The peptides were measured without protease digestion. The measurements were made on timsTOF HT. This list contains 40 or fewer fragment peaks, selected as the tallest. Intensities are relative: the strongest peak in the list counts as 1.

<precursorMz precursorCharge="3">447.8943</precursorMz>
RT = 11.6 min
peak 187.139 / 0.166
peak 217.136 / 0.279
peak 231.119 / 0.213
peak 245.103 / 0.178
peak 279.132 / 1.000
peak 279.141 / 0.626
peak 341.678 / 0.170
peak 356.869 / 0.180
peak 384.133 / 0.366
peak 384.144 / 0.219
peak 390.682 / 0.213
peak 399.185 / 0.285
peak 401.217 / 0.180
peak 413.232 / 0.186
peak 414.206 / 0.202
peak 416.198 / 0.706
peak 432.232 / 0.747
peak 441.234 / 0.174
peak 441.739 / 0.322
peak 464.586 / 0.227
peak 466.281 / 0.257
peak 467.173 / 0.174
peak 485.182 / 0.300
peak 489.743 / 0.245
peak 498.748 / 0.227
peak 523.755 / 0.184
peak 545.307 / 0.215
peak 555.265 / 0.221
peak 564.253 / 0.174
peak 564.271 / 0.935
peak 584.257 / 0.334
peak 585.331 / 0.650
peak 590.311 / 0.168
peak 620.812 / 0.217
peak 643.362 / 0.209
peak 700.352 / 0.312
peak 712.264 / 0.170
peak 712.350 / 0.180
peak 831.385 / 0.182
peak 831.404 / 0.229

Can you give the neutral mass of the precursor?
Taking the proton mass 1.00728 off the m/z and then multiplying by 3 gives 1340.661 Da.

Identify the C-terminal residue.
Y, tyrosine.

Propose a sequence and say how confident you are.
TIMDHTVKHPY, probability 99%

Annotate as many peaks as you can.
  279.132 y2
  384.133 int MDH
  416.198 y3
  432.232 y7-H2O^2
  441.234 y7^2
  466.281 int HTVK
  485.182 int MDHT
  489.743 y8-H2O^2
  498.748 y8^2
  523.755 b9-NH3^2
  555.265 y9-H2O^2
  564.271 y9^2
  620.812 y10^2
  643.362 y5

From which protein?
Carboxypeptidase A1 (Cpa1, Q7TPZ8), residues 409 to 419.